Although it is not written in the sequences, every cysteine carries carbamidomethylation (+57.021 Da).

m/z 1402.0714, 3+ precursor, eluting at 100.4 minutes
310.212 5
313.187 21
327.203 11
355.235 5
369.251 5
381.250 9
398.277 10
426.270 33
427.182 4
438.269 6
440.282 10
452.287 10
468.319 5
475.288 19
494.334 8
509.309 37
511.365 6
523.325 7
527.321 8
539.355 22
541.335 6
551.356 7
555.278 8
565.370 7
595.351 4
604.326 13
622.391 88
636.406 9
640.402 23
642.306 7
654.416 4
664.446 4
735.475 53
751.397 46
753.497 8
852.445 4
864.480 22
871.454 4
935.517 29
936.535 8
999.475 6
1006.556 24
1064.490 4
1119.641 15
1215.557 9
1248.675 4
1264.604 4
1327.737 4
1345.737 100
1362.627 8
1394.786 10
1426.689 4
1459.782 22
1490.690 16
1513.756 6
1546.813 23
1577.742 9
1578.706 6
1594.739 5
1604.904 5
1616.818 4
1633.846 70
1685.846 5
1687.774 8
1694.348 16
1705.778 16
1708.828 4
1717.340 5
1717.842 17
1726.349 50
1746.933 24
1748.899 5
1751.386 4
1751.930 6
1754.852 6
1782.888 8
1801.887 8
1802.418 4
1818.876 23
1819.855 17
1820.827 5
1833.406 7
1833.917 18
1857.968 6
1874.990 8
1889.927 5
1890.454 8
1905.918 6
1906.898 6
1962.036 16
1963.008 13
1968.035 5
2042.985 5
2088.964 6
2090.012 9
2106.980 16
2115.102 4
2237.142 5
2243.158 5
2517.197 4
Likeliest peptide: AVAALLTIPEAEKSPLM(+15.99)SEFQSQISSNPELAAIFESIQK (prob. 0.99)
PTMs: oxidation on M17 | Theoretical neutral mass: 4203.1661 Da | Explained intensity: 66% | Backbone bonds with an ion: 23 of 38 | Protein match: Cullin-associated NEDD8-dissociated protein 1 (CAND1, Q86VP6) | Protein positions: 1179-1217
Annotation:
ion	m/z
b4	313.19
internal VAAL	355.24
internal AALL	369.25
a5	398.28
b5	426.27
internal PEAE	427.18
y4	475.29
b6	539.36
internal PEAEK	555.28
y5	604.33
b7-H2O	622.39
b7	640.40
internal PEAEKS	642.31
b8-H2O	735.48
y6	751.40
y7	864.48
y8	935.52
y9	1006.56
y10	1119.64
y11	1248.68
y12-H2O	1327.74
y12	1345.74
b14	1394.79
y13	1459.78
y14	1546.81
y15-NH3	1616.82
y15	1633.85
y31-CH4SO^2	1694.35
y31-H2O^2	1717.34
y31-NH3^2	1717.84
y31^2	1726.35
y16	1746.93
y32^2	1782.89
y33^2	1833.41
y33^2+i	1833.92
y17-NH3	1857.97
y17	1874.99
y18	1962.04
b19	1968.04
b20	2115.10
y20	2237.14
b21	2243.16

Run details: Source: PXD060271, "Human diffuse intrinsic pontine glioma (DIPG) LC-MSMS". Organism: Homo sapiens. Protein digestion was performed with trypsin. Fragment spectra were generated by HCD and measured on Q Exactive HF.